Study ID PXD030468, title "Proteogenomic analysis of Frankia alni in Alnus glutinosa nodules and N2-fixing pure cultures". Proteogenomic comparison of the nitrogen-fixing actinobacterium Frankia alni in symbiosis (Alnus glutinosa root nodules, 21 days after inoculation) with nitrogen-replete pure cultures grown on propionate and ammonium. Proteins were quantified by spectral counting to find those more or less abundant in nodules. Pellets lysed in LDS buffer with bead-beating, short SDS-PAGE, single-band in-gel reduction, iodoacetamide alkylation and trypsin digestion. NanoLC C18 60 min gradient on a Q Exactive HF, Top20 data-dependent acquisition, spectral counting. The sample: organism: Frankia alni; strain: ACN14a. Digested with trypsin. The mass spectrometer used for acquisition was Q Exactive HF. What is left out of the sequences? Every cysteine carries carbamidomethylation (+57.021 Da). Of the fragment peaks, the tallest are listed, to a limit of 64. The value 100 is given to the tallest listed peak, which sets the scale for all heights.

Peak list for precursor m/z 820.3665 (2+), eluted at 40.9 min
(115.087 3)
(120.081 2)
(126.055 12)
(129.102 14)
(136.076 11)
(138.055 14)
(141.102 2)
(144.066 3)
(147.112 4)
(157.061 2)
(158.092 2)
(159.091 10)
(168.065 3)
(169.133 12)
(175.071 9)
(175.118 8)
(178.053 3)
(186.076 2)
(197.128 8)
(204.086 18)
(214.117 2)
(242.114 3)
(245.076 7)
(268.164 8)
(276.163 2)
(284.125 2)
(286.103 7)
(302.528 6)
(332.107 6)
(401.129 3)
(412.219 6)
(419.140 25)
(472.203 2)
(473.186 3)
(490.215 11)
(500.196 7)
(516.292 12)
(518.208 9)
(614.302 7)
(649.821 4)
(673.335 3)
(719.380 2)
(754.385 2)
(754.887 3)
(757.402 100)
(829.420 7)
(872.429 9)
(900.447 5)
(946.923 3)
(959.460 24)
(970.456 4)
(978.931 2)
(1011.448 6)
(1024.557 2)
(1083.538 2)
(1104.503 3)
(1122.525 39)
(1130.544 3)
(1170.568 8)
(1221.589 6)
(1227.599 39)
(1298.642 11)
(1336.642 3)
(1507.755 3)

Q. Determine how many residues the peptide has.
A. Residue count: 15.

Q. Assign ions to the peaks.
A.
175.12  y1 +R
516.29  y4 +PML
757.40  y7 +PGS
872.43  y8 +D
959.46  y9 +S
1122.53  y10 +Y
1221.59  y11 +V
175.07  b2 +SS
419.14  b4 +ED
518.21  b5 +V
158.09  y1-NH3
1104.50  y10-H2O
157.06  b2-H2O
286.10  b3-H2O
401.13  b4-H2O
500.20  b5-H2O
490.22  a5
242.11  int(PGS)
245.08  int(ED)
332.11  int(SED)
136.08  Imm-Y

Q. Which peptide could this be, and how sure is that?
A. SSEDVYSDPGSPMLR
Match probability: 99%

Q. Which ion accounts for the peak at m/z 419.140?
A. m/z: 419.140 | Ion: b4 | Description: the first 4 residues (SSED), charge 1+

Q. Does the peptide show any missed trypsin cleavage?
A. None.